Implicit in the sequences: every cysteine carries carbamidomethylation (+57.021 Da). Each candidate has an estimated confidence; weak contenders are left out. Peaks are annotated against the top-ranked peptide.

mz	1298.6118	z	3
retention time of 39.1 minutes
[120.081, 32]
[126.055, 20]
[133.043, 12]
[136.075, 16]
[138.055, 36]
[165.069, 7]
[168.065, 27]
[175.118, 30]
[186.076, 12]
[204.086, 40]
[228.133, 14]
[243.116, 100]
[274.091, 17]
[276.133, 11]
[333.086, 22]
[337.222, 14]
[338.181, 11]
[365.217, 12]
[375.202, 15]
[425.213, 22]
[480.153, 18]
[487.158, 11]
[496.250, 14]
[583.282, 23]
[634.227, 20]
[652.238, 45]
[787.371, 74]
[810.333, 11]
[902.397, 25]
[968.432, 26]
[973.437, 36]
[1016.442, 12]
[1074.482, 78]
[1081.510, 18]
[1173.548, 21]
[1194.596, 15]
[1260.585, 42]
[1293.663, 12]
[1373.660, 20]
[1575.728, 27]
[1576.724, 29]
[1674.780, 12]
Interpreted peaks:
175.118 y1
338.181 y2
425.213 y3
496.250 y4
583.282 y5
787.371 y7
902.397 y8
973.437 y9
1074.482 y10
1173.548 y11
1260.585 y12
1373.660 y13
1575.728 y15
1674.780 y16
480.153 b4
652.238 b6
1016.442 b10
634.227 b6-H2O
228.133 internal-VQ
276.133 internal-QF
333.086 internal-CGD
365.217 internal-PGPI
375.202 internal-VQF
120.081 F immonium
133.043 C(cam) immonium
136.075 Y immonium
1576.724 y15 M+1
Interpretation: FCGDTAPGPISSEGNELLVQFVSDLSVTADGFSASYR
Estimated confidence: 0.90
Other contenders: none in contention
Mods: only the fixed ones
Calculated monoisotopic mass: 3892.8102 Da
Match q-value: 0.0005
Protein match: Procollagen C-endopeptidase enhancer (PCOLCE, F6WZ69)
Location: 271-307
Protein's organism: Equus caballus
Order not shown by the fragments: F1-D4, T5-A6, P7-I10, S11-F21, S23-D24, G31-F32

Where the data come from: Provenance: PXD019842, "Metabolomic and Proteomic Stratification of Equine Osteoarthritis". The sample comes from Equus caballus. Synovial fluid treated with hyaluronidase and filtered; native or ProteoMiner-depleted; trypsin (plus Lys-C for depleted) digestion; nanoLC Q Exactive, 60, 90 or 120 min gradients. The sample: material: synovial fluid; extract: ProteoMiner depleted. The proteins had been digested by trypsin. Instrument = Q Exactive.